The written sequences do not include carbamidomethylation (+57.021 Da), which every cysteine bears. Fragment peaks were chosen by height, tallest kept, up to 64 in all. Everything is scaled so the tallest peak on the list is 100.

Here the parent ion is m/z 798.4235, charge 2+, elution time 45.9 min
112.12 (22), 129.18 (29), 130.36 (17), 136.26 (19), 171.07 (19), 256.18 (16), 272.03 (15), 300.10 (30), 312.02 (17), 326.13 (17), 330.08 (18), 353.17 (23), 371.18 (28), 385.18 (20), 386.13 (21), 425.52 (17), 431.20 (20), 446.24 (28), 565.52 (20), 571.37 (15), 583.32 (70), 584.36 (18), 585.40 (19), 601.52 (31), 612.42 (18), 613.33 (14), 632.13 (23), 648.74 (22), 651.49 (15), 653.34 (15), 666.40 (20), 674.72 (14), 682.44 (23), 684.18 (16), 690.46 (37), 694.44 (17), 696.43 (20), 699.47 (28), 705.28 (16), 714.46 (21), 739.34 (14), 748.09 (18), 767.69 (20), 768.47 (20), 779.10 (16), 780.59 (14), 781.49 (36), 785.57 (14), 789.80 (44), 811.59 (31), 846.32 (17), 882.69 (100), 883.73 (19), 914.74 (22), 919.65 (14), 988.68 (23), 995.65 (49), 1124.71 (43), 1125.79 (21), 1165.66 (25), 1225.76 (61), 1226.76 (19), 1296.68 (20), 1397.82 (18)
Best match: TPTATEIAEVHASLR
Match confidence: 99%
Elemental formula: C68H114N20O24
Theoretical neutral mass: 1594.8315 Da
Error: +0.6 ppm
Backbone bonds with an ion: 11 of 14
Protein: Triosephosphate isomerase (tpiA, A0A1S1P1P8)
Protein positions: 180-194
Species: Methylorubrum extorquens
Neutral mass: 1594.832 Da
Order not fixed by the main ion series: A12-R15
Interpreted peaks:
882.69: y8+
583.32: y5+
1225.76: y11+
995.65: y9+
789.80: precursor-H2O++
1124.71: y10+
690.46: y13-H2O++
811.59: y7+
601.52: b6+
300.10: b3+
699.47: y13++
371.18: b4+
446.24: y4+
353.17: b4-H2O+
682.44: y6+
714.46: b7+
1125.79: y10+ iso1
696.43: b7-H2O+
1296.68: y12+
1226.76: y11+ iso1
883.73: y8+ iso1
171.07: a2+
584.36: y5+ iso1
1397.82: y13+
748.09: y14++
785.57: b8+

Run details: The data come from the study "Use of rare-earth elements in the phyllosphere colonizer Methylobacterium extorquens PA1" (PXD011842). The biological source of the sample is Methylorubrum extorquens PA1. Recorded for this sample: strain: PA1; material: bacterial cells. The proteins were cleaved with trypsin. Data were collected with HCD fragmentation on Orbitrap Fusion. MS2 resolution: low (0.5 m/z tolerance).